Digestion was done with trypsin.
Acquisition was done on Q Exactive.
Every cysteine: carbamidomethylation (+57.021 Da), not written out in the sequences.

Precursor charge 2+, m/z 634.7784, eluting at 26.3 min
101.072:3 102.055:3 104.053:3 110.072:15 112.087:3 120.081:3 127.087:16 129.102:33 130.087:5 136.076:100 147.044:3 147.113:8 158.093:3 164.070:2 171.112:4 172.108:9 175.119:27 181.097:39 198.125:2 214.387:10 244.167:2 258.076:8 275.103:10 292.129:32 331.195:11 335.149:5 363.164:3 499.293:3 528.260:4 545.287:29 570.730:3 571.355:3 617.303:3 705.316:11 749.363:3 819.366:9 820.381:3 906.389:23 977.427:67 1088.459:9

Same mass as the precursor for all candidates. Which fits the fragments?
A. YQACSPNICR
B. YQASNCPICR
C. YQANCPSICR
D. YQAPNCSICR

Candidate B. The b and y ion matches total 6 for A, 9 for B, 6 for C and 6 for D.

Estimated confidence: confident
Marked peaks:
immonium Q: 101.072
immonium R-NH3: 112.087
immonium Y: 136.076
y1-NH3: 158.093
y1: 175.119
b2-NH3: 275.103
b2: 292.129
y2: 335.149
b3: 363.164
y4-NH3: 528.260
y4: 545.287
y5: 705.316
y6: 819.366
y7: 906.389
y8: 977.427
y9-NH3: 1088.459